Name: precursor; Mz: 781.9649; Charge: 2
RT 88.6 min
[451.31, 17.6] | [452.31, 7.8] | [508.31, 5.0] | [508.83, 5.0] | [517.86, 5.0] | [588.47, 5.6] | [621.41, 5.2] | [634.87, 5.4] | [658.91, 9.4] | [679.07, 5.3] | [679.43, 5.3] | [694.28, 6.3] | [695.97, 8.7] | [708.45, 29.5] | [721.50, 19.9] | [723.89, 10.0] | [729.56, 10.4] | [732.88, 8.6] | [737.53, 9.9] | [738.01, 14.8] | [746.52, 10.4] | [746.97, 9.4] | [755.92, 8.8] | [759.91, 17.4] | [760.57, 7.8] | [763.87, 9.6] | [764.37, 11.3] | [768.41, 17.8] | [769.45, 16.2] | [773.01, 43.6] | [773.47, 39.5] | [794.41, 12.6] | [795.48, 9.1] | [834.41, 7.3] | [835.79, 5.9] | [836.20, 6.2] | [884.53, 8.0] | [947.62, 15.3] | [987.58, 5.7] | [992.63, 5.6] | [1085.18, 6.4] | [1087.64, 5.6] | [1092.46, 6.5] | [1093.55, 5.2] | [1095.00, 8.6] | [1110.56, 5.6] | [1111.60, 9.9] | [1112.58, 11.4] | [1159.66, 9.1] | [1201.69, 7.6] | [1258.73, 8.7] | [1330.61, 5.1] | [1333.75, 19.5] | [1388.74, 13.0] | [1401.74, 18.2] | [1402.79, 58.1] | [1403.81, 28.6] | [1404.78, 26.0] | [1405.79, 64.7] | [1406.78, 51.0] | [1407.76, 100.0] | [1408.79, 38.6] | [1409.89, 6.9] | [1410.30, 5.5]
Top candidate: [TMTpro]-GNSGTILSQLLR (75%); or [TMTpro]-FNLDFGLK[TMTpro] via the M+1 peak (5%); or none of these (20%)
Different peptides fit this precursor.
Neutral mass: 1561.915 Da
Peak identities for the leading candidate:
721.50,b(5)
729.56,y(6)
773.01,prec-H2O(2+)
834.41,b(6)
947.62,b(7)
1087.64,y(10)
1201.69,y(11)
1258.73,b(10)-NH3
1388.74,b(11)

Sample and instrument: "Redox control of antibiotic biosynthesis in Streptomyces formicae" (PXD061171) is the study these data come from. Taxonomy: Streptomyces formicae. Recorded for this sample: material: whole-cell biomass; medium: SFM agar; time: 5 days growth. Protein digestion was performed with trypsin. Precursors were fragmented using CID; instrument: Orbitrap Eclipse. Expect fragment mass errors of up to 0.5 m/z.